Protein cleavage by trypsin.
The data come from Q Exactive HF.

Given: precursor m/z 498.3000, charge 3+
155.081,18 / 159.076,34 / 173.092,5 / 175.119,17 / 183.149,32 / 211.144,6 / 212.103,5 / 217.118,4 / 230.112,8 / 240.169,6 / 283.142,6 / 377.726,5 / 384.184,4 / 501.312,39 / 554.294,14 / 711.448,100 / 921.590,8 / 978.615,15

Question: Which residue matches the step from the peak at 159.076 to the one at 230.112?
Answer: The difference is 71.036, which corresponds to alanine (A), residue mass 71.037.

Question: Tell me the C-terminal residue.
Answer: The residue is arginine (R).

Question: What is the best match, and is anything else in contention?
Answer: TGATAIGPIPLPTKR (very strong, 99%)

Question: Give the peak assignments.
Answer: 155.081 (internal-GP) | 159.076 (b2) | 173.092 (internal-AT) | 175.119 (y1) | 183.149 (internal-PI-CO) | 211.144 (internal-PI) | 212.103 (b3-H2O) | 230.112 (b3) | 384.184 (b5-H2O) | 501.312 (y4) | 554.294 (b7-H2O) | 711.448 (y6) | 921.590 (y8)

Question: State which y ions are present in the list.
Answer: y1, y4, y6 and y8.